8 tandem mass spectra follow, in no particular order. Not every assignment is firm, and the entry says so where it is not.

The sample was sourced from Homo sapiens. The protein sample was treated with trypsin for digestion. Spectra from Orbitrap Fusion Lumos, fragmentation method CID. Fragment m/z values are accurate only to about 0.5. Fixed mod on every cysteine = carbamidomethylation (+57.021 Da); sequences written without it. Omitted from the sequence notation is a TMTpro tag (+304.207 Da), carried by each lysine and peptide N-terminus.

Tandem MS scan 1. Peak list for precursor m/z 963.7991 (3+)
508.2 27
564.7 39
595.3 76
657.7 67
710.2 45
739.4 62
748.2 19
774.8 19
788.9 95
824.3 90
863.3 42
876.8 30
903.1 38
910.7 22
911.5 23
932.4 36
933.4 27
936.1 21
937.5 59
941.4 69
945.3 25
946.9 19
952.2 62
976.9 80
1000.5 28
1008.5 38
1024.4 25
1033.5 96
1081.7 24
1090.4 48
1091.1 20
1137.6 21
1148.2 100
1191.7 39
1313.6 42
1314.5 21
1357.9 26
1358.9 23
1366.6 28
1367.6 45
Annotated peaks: none
Plausible peptides: no confident match

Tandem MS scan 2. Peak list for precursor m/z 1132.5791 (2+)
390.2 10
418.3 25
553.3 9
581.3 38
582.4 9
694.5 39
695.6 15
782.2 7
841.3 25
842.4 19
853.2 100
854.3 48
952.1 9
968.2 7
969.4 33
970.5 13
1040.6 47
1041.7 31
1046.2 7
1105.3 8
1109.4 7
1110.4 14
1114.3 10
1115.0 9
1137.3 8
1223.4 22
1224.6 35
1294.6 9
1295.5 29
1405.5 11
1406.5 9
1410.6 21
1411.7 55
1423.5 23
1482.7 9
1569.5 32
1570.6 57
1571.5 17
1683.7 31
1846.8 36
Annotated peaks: 390.2 -> a1, 418.3 -> b1, 553.3 -> a2, 581.3 -> b2, 582.4 -> b2+i, 694.5 -> b3, 695.6 -> b3+i, 782.2 -> y6, 841.3 -> b4, 853.2 -> y7, 854.3 -> y7+i, 968.2 -> y8, 1110.4 -> b7-H2O, 1223.4 -> y11, 1294.6 -> y12, 1405.5 -> y13-H2O, 1406.5 -> y13-H2O+i, 1411.7 -> b10, 1423.5 -> y13, 1482.7 -> b11, 1570.6 -> y14, 1571.5 -> y14+i, 1683.7 -> y15, 1846.8 -> y16
Plausible peptides:
1. LYIFQ(+0.98)ASPADAGQYVCR (uncertain, 50%)
2. LYIFQASPADAGQYVCR picked at isotope +1 (uncertain, 40%)

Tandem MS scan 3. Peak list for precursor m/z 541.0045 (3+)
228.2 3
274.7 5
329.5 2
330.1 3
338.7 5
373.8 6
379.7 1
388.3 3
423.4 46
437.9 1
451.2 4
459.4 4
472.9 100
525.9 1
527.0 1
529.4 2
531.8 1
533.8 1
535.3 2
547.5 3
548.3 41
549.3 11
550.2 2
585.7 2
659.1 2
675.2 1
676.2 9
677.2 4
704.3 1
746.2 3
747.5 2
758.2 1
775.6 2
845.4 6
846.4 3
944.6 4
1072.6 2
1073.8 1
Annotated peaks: 274.7 -> y2²⁺, 338.7 -> y3²⁺, 373.8 -> b5²⁺, 388.3 -> y4²⁺, 423.4 -> b6²⁺, 451.2 -> y1, 472.9 -> b7²⁺, 548.3 -> y2, 549.3 -> y2+i, 676.2 -> y3, 677.2 -> y3+i, 746.2 -> b5, 845.4 -> b6, 846.4 -> b6+i, 944.6 -> b7
Plausible peptides:
1. SPSVAVVQPK picked at isotope +1 (secure, 99%)

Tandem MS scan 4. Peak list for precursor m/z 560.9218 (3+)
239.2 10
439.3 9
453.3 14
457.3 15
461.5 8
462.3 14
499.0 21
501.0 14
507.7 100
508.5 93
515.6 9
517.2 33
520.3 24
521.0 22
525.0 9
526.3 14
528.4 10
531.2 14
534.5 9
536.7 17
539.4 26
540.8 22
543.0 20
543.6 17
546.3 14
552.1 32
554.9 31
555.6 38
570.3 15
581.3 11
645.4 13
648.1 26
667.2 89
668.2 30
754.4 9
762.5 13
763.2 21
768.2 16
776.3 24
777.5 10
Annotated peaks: 453.3 -> b5²⁺, 457.3 -> y7²⁺, 507.7 -> y8²⁺, 517.2 -> b6²⁺, 520.3 -> y4, 552.1 -> b2, 554.9 -> precursor-H2O³⁺, 581.3 -> b7²⁺, 645.4 -> y10²⁺ or b8²⁺, 648.1 -> y5, 667.2 -> b3, 668.2 -> b3+i, 768.2 -> b4, 776.3 -> y6, 777.5 -> y6+i
Plausible peptides:
1. SCDTHQQQGCR (secure, 99%)

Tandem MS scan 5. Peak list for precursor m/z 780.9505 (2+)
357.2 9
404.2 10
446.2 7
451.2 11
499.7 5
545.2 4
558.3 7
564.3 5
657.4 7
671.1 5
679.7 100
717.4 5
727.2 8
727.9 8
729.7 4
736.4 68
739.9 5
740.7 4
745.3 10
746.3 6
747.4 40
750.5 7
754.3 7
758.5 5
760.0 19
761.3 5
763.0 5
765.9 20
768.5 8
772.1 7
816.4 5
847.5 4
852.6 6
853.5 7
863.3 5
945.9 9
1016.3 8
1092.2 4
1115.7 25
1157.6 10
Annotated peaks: 404.2 -> b1, 446.2 -> y4, 545.2 -> y5, 745.3 -> y7, 772.1 -> precursor-H2O²⁺, 816.4 -> b5, 1115.7 -> b8, 1157.6 -> y11
Plausible peptides:
1. VIGNQSLVNELA (favoured, 65%)
2. something unlisted (outside chance, 35%)

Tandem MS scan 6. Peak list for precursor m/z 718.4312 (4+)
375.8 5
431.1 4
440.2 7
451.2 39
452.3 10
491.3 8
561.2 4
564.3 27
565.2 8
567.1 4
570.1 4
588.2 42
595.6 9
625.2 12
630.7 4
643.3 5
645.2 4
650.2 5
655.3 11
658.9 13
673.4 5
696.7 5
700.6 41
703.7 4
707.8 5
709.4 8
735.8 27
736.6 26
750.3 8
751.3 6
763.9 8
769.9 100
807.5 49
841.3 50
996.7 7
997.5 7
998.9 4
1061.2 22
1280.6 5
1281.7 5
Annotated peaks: 375.8 -> y3²⁺, 451.2 -> y1, 452.3 -> y1+i, 491.3 -> a2 or b6²⁺, 564.3 -> y2, 565.2 -> y2+i, 595.6 -> y7²⁺, 700.6 -> y9²⁺, 735.8 -> b8²⁺, 750.3 -> y3, 841.3 -> b10²⁺, 996.7 -> b13²⁺
Plausible peptides:
1. VDADIYGKPIPTIQWIK picked at isotope +1 (probable, 90%)

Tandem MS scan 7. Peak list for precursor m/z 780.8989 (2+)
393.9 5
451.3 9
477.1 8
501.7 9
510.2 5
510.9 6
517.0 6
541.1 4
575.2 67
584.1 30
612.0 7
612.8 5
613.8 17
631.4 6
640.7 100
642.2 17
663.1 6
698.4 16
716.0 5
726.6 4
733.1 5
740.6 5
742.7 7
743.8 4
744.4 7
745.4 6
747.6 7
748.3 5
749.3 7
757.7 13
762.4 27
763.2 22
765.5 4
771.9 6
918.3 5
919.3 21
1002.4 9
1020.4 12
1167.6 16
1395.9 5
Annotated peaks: 393.9 -> y3, 541.1 -> y4, 642.2 -> y5, 771.9 -> precursor-H2O²⁺, 919.3 -> b5, 1002.4 -> b6-H2O, 1020.4 -> b6, 1167.6 -> b7
Plausible peptides:
1. EGIEWTFIDF (probable, 90%)

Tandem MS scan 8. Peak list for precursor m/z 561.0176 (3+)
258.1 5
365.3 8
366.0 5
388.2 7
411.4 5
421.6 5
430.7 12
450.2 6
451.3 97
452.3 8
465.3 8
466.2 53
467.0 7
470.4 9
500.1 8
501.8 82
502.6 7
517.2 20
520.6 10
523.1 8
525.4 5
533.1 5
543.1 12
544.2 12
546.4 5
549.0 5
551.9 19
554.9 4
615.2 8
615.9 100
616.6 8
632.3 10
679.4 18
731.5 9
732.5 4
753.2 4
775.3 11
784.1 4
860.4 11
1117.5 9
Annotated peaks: 411.4 -> y5²⁺, 421.6 -> b5-H2O²⁺, 430.7 -> b5²⁺, 451.3 -> y1, 452.3 -> y1+i, 466.2 -> b6²⁺, 501.8 -> b7²⁺, 546.4 -> y2-H2O, 615.9 -> b9²⁺, 632.3 -> y9²⁺, 679.4 -> y3, 731.5 -> b4, 732.5 -> b4+i, 860.4 -> b5, 1117.5 -> b8
Plausible peptides:
1. LSLLEAADLK (secure, 99%)